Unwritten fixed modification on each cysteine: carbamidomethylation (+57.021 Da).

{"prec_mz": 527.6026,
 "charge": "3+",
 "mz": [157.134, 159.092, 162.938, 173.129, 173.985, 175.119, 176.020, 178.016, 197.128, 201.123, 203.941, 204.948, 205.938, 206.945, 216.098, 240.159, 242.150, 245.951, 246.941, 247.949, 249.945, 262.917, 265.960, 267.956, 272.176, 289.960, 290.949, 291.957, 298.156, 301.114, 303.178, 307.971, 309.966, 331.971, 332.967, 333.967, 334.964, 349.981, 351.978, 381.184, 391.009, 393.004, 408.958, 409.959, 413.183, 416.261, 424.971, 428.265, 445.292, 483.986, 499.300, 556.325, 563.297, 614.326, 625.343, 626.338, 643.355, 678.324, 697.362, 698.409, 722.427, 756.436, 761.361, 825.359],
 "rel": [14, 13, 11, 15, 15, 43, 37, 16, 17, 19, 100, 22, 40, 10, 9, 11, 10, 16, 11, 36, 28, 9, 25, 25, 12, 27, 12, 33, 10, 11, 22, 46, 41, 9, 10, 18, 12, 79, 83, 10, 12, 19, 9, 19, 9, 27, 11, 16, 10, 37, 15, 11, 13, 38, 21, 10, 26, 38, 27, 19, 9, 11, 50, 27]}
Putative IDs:
- KWIQSIM(ox)DM(ox)LQR [99%]
Mods: oxidation on M7 and oxidation on M9
Theoretical neutral mass: 1579.7851 Da
Share of listed intensity explained: 27%
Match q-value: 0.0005
Taxon: Homo sapiens
Residues whose order the peaks leave open: K1-I3
Peak identities: 159.092 = imm. W, 175.119 = y1, 298.156 = b2-NH3, 303.178 = y2, 381.184 = y6-CH4SO^2, 413.183 = y6^2, 416.261 = y3, 428.265 = b3, 499.300 = y4-CH4SO, 556.325 = b4, 563.297 = y4, 614.326 = y5-CH4SO, 625.343 = b5-H2O, 643.355 = b5, 678.324 = y5, 756.436 = b6, 761.361 = y6-CH4SO, 825.359 = y6

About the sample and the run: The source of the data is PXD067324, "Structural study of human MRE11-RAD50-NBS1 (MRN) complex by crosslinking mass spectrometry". The specimen is from Homo sapiens. Peptides were generated by digestion with trypsin. Acquired on Orbitrap Exploris 480. Processing: isotope clusters collapsed and converted to charge 1; other peaks left as measured.